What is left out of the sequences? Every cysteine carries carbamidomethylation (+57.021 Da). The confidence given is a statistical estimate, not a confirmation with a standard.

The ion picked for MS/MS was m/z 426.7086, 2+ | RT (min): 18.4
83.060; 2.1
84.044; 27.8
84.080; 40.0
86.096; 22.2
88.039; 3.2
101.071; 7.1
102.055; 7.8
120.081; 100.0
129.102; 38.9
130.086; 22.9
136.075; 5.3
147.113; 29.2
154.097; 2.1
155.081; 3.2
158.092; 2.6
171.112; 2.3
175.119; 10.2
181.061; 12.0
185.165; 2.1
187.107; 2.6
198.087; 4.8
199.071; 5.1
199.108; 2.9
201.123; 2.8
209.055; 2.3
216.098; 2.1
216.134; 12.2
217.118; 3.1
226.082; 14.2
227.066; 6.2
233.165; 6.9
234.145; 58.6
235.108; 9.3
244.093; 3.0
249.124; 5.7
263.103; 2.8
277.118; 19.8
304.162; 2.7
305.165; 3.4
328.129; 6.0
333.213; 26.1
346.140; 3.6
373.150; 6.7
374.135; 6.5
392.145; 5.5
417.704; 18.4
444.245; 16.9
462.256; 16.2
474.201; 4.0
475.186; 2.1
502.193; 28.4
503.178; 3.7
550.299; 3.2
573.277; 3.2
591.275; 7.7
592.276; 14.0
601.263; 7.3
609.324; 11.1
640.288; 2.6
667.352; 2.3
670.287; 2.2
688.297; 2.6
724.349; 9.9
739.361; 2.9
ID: QDFEVSK (0.99)
Modified residues: none | Theoretical neutral mass: 851.4025 Da | Matched intensity: 80% | Bonds covered: 6 of 6 | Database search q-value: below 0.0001 | Source protein: CRAL-TRIO domain-containing protein (KIW84_041872, A0A9D4X9S3) | Protein's organism: Pisum sativum | Measured neutral mass: 851.403 Da | Residues whose order the peaks leave open: none
Peak assignments:
147.113 y1
234.145 y2
333.213 y3
462.256 y4
609.324 y5
305.165 y5++
724.349 y6
244.093 b2
129.102 y1-H2O
130.086 y1-NH3
216.134 y2-H2O
217.118 y2-NH3
444.245 y4-H2O
226.082 b2-H2O
227.066 b2-NH3
373.150 b3-H2O
374.135 b3-NH3
502.193 b4-H2O
503.178 b4-NH3
601.263 b5-H2O
688.297 b6-H2O
101.071 a1
216.098 a2
417.704 prec-H2O++
187.107 int(VS)
235.108 int(DF-CO)
249.124 int(FE-CO)
263.103 int(DF)
277.118 int(FE)
392.145 int(DFE)
84.044 immonium E-H2O
84.080 immonium K-NH3
88.039 immonium D
102.055 immonium E
120.081 immonium F

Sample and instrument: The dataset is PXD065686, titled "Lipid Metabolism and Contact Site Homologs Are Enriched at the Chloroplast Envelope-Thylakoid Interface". The sample was taken from Lathyrus oleraceus. Conditions of this sample: material: chloroplast membrane fraction; extract: sucrose gradient membrane fraction, in-gel tryptic digest. enzyme=trypsin. Measured on Orbitrap Eclipse.